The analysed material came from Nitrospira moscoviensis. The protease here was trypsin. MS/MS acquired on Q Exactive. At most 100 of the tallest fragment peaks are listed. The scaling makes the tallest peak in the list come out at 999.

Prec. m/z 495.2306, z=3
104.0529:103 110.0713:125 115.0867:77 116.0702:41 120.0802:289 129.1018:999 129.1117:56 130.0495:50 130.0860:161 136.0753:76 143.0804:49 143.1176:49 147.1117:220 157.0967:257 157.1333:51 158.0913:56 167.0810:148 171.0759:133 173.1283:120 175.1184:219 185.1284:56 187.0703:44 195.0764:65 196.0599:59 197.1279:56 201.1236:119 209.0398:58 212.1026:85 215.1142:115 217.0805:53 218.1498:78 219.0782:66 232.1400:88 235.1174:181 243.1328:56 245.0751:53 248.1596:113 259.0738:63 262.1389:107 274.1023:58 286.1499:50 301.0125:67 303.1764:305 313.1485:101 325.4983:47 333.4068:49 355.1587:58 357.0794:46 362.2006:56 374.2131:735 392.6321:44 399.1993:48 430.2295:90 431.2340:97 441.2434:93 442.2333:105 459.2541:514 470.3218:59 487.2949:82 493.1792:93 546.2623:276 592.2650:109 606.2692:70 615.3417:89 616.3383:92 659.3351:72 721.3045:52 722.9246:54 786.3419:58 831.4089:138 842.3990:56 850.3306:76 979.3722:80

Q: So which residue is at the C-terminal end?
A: The residue is arginine (R).

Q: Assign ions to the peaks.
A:
| m/z | ion |
|---|---|
| 374.2131 | y4 |
| 303.1764 | y3 |
| 175.1184 | y1 |
| 110.0713 | Imm-H |
| 215.1142 | y2-17 |
| 104.0529 | Imm-M |
| 493.1792 | b4-18 |
| 616.3383 | y6 |
| 232.1400 | y2 |
| 487.2949 | y5 |
| 979.3722 | b8-18 |
| 850.3306 | b7-18 |
| 606.2692 | b5-18 |
| 259.0738 | b2-18 |
| 129.1117 | Imm-R |
| 158.0913 | y1-17 |
| 842.3990 | y8-18 |
| 286.1499 | y3-17 |

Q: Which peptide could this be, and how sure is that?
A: {"EM[Oxidation]PHLEDEIAAGR": 0.99}